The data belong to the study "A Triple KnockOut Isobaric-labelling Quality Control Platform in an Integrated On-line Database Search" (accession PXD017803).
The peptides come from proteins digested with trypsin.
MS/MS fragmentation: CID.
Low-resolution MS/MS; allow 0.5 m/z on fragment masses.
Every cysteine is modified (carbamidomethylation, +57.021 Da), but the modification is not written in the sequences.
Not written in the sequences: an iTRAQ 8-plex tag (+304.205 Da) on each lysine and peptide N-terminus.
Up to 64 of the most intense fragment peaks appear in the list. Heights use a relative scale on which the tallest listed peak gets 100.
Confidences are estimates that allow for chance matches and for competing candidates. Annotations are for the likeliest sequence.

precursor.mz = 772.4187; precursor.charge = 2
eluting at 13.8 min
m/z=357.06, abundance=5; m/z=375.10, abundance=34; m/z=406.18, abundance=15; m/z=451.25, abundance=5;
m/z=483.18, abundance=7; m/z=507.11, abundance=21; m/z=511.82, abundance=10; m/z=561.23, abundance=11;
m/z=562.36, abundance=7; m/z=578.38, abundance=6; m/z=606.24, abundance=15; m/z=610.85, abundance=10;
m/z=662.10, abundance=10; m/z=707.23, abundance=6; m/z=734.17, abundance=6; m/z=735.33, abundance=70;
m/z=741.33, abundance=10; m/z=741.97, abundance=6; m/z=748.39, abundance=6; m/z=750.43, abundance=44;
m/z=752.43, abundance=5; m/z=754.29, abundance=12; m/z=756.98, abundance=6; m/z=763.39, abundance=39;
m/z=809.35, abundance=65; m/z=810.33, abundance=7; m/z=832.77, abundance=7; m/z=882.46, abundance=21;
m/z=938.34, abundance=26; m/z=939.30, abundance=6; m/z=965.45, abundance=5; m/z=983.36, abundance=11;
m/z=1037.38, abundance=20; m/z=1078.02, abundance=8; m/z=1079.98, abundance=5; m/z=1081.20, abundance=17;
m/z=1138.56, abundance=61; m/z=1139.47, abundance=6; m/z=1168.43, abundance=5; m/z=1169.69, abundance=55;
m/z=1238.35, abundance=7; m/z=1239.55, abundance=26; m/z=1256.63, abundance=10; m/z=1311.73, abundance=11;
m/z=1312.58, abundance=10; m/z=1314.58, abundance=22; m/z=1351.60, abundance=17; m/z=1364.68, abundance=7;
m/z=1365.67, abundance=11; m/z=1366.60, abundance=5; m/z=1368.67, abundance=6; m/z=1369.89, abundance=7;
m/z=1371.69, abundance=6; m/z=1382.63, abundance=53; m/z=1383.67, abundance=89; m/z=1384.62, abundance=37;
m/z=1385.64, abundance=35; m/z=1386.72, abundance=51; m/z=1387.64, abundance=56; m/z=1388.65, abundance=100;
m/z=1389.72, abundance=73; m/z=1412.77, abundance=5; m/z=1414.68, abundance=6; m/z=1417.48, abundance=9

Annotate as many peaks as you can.
375.10 (y3+); 561.23 (y5+); 662.10 (y6+); 809.35 (y7+); 938.34 (y8+); 1037.38 (y9+); 1138.56 (y10+); 406.18 (b1+); 507.11 (b2+); 606.24 (b3+); 735.33 (b4+); 882.46 (b5+); 983.36 (b6+); 1169.69 (b8+); 1256.63 (b9+); 357.06 (y3-H2O+); 965.45 (b6-H2O+); 1351.60 (b10-H2O+); 578.38 (a3+); 707.23 (a4+); 763.39 (precursor-H2O++); 810.33 (y7+ isotope); 939.30 (y8+ isotope); 1139.47 (y10+ isotope)

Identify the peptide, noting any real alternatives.
* TTVEFTGESLR, confident

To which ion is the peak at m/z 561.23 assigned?
m/z 561.23 is labelled y5+, which refers to the last 5 residues (GESLR), charge 1+.

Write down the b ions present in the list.
b1, b2, b3, b4, b5, b6, b8 and b9.